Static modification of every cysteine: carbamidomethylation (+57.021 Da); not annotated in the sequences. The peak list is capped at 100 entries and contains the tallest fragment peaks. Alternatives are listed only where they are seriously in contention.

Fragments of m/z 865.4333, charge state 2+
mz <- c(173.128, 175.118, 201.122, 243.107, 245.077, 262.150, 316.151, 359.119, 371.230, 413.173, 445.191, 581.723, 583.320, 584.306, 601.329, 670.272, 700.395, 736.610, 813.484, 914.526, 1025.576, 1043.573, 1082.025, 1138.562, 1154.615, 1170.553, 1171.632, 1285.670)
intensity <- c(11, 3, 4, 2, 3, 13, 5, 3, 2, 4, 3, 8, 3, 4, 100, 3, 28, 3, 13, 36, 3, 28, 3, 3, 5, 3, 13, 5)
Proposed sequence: [-17.0265]-QFWNVPNAMSQLRR - weak, 60%; else none of these - weak, 40%
Peak identities: y1 175.118 | b3 445.191 | y10-NH3 1154.615 | y10 1171.632 | y11 1285.670

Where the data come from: In terms of species, the sample is from Mus musculus. Recorded for this sample: strain: conditionally immortalized mouse podocyte line; material: differentiated podocytes (cultured cells); treatment: dasatinib; dose: 2 µM; time: 1 h treatment; extract: phosphotyrosine immunoprecipitation, in-gel trypsin digest. Proteolysis was carried out with trypsin. Analysis was carried out on Q Exactive.